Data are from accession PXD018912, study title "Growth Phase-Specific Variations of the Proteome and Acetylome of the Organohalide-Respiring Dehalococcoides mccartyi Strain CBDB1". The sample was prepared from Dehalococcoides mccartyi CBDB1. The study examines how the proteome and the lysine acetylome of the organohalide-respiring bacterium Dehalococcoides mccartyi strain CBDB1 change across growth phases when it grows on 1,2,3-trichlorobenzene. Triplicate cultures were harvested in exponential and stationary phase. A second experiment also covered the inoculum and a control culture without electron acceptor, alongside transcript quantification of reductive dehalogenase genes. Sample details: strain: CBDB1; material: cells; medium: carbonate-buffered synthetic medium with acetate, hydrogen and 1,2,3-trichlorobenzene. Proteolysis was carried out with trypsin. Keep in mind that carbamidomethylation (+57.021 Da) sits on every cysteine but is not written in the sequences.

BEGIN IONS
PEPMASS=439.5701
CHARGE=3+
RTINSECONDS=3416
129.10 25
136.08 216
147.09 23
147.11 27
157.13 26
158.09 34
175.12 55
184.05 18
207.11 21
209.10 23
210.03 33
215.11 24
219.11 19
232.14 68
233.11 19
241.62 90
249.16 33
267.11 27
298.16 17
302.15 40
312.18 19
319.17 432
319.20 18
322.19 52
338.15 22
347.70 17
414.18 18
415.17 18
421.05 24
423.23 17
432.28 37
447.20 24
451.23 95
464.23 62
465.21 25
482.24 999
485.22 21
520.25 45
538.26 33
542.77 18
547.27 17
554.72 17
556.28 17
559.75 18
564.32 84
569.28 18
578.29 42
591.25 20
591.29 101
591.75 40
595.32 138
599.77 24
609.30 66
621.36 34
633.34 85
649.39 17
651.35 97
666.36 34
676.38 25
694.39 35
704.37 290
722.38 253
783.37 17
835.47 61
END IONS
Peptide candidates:
1) LAHELSAIYSGR (prob. 0.99)
Calculated mass: 1315.6884 Da | Intensity explained: 79% | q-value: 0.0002 | Organism: Dehalococcoides mccartyi | Measured neutral mass: 1315.688 Da
Explained peaks:
136.08	Imm-Y
157.13	a2
158.09	y1-NH3
175.12	y1
209.10	int AH
215.11	y2-NH3
232.14	y2
233.11	y4-NH3²⁺
241.62	y4²⁺
267.11	int HE
298.16	y5²⁺
302.15	y3-NH3
319.17	y3
322.19	b3
338.15	int AHE
423.23	a4
451.23	b4
464.23	y4-H2O
465.21	y4-NH3
482.24	y4
564.32	b5
578.29	y5-NH3
595.32	y5
633.34	b6-H2O
651.35	b6
666.36	y6
694.39	a7
704.37	b7-H2O
722.38	b7
835.47	b8